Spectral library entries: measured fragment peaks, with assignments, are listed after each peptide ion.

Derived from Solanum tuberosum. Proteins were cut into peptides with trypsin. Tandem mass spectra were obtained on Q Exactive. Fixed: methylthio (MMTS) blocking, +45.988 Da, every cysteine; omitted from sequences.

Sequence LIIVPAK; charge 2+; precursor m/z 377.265
101.085 26
103.055 11
109.100 13
110.071 12
116.072 633
119.050 33
120.082 611
129.102 310 y1-18
130.080 112
136.076 306
141.102 69
143.119 12
147.106 339
155.083 40
169.102 128
185.165 53
187.108 34
191.118 21
193.098 13
196.145 31
197.130 55
199.181 563 a2
200.137 28
205.098 20
213.160 39
214.150 10
218.151 131 y2
221.092 20
224.140 34
227.175 139 b2
228.129 10
229.153 14
233.165 568
240.161 16
242.155 14
260.198 16
261.160 89
263.139 67
268.166 40 int VPA
275.171 42
276.171 70
294.182 15
297.193 47 y3-18
315.203 999 y3
317.222 12
318.185 20
323.208 29
368.740 18
393.250 11
396.260 14 y4-18
414.271 209 y4
422.239 14
477.283 28
513.340 18
527.356 109 y5
592.345 23
640.440 30 y6
Match probability: 99%

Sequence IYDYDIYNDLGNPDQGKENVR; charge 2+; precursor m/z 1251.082
136.077 473 imm Y
175.120 295 y1
183.114 67
201.124 75 int DI-28
229.117 99 int DI
249.160 448 a2
251.100 122
274.188 98 y2
277.154 336 b2
279.097 283 int YD
342.200 52
343.166 49
347.159 48
388.230 242 y3
392.180 729 b3
393.124 74
394.125 371 int DYD
442.162 94 int YDY
461.201 60
479.215 66
489.199 56
505.257 87
507.209 274 int DYDI
510.223 50
517.274 267 y4
527.252 96 a4
539.177 53
555.247 88 b4
557.188 376 int YDYD
620.289 127
624.260 106
642.276 118 a5
645.369 75 y5
652.260 125 b5-18
670.271 588 b5
702.388 279 y6
738.332 82
755.360 71 a6
783.354 176 b6
812.436 55 y7-18
813.422 161 y7-17
830.448 649 y7
833.327 79
859.910 82 y15^2
916.449 102 y16^2
945.459 94
973.965 51 y17^2
1025.508 60 y9-17
1042.528 999 y9
1055.498 84 y18^2
1113.013 69 y19^2
1139.547 67 y10-17
1156.573 169 y10
1175.489 67 b9
1196.573 86 y11-17
1213.593 529 y11
1242.567 88 precursor-17^2
1326.676 315 y12
1441.703 170 y13
1494.657 54
1538.719 59 y14-17
1555.746 229 y14
1701.783 60 y15-17
1718.805 240 y15
Match probability: 99%

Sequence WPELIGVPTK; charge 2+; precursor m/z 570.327
115.061 27
120.082 83
129.103 114 y1-18
130.074 251
132.082 216
142.066 22
147.114 193 y1
159.092 802 imm W
170.061 999
171.104 69
196.080 17
199.115 219
214.098 29
215.142 19
225.104 23
227.109 283
230.151 26 y2-18
239.118 102
243.133 23 int EL
244.128 17
248.161 113 y2
253.097 65
256.145 66 a2
258.146 26
262.119 20
267.113 42
281.093 43
284.161 79
309.191 18
327.203 93 y3-18
338.214 20
340.188 200 int PEL
345.214 881 y3
350.172 42
355.261 37
368.162 111
378.144 43
383.254 26
396.158 135
397.226 18
413.195 74
425.277 29
444.282 46 y4
453.272 48 int PELI
468.285 19 y9-18^2
477.287 62 y9^2
481.258 37
482.315 25
496.276 47
501.304 247 y5
509.239 45
510.295 81 int PELIG
581.366 73
594.327 21
609.360 118 int PELIGV
614.386 176 y6
661.361 16
679.342 21
727.470 182 y7
732.403 19
838.504 22 y8-18
856.513 120 y8
866.504 22
953.566 240 y9
Match probability: 99%

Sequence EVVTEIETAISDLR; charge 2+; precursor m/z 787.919
101.073 72
102.056 148 a1
110.073 111
116.072 69
120.082 274
129.099 255
130.073 91
136.077 111
143.103 54
147.106 74
155.090 74
156.102 54
157.108 86 y1-18
159.092 81
169.114 53
171.123 74
173.115 178
175.119 251 y1
183.114 368
185.127 111 int AI
187.108 70
191.083 59
197.128 93
199.139 96
201.124 999 a2
203.102 85 int TE-28
211.112 202
213.103 174
214.146 55
215.139 101
225.124 59
227.137 77
229.119 856 b2
231.100 271 int TE
243.131 113
282.178 97
284.148 57
288.204 989 y2
310.177 137 b3-18
312.156 169 int VTE-18
328.187 151 b3
330.165 112 int VTE
341.174 68
344.177 91
393.214 211
403.231 71 y3
411.225 177 b4-18
429.235 76 b4
441.198 80
459.208 57
473.229 71
490.263 181 y4
522.256 99
540.267 137 b5-18
558.248 92
603.347 182 y5
674.383 205 y6
775.430 383 y7
886.464 78 y8-18
904.474 552 y8
1017.558 438 y9
1146.601 195 y10
1247.648 326 y11
1346.712 89 y12
Match probability: 99%